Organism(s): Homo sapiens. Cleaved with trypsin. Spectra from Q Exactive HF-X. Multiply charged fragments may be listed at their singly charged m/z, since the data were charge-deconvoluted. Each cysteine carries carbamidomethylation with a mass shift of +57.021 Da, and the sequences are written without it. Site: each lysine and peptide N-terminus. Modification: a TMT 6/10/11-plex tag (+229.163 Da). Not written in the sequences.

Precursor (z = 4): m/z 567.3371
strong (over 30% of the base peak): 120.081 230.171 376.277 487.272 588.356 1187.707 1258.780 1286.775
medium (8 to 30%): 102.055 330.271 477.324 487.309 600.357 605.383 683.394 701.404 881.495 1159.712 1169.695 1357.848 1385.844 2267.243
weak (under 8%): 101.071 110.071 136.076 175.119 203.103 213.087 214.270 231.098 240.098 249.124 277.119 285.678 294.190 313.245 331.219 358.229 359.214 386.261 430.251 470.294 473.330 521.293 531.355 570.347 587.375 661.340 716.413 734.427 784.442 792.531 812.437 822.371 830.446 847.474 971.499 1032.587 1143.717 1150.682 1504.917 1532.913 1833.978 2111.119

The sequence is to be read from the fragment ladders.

Precursor record: m/z 567.3371 | charge 4+ | neutral mass 2265.319 Da.

y series (read from the C-terminus; start 19.018, water plus a proton):
y1 376.277: +357.259 = K(+229.16)
y2 477.324: +101.047 = T
y3 605.383: +128.059 = Q
y4 734.427: +129.044 = E
y5 881.495: +147.068 = F
From the final y ion to the whole peptide (MH+): 1384.83 = a stretch that the mass alone does not identify

Start at 1.007 (a proton) and follow the b series from the N-terminus:
b1 359.214: +358.207 = E with the terminal +229.16
b2 430.251: +71.037 = A
b3 487.272: +57.021 = G
b4 600.357: +113.085 = L/I
b5 701.404: +101.047 = T
b6 830.446: +129.042 = E
b7 1187.707: +357.261 = K(+229.16)
b8 1286.775: +99.068 = V
b9 1385.844: +99.069 = V
b10 1532.913: +147.069 = F

Result: EAGITEKVVFEQTK, 2265.319 Da (calculated). Caveat: nothing in these steps tells L from I.

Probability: 99%
Fragment annotation: {"b7": 1187.707, "intact tag": 230.171, "b8": 1286.775, "y1": 376.277, "imm(F)": 120.081, "b3": 487.272, "y3-NH3": 588.356, "a8": 1258.780, "y2": 477.324, "b4": 600.357, "b9": 1385.844, "a7": 1159.712, "y3": 605.383, "b5": 701.404, "b5-H2O": 683.394, "a9": 1357.848, "imm(E)": 102.055, "b7-H2O": 1169.695, "y5": 881.495, "EK internal": 487.309, "y4": 734.427, "b1": 359.214, "b10": 1532.913, "y4-H2O": 716.413, "b2": 430.251, "b6": 830.446, "FE-CO internal": 249.124, "FE internal": 277.119, "TE internal": 231.098, "b6-H2O": 812.437, "a10": 1504.917, "TE-H2O internal": 213.087, "y3-H2O": 587.375, "imm(Q)": 101.071, "y3-H2O 2+": 294.190, "a1": 331.219, "TE-CO internal": 203.103}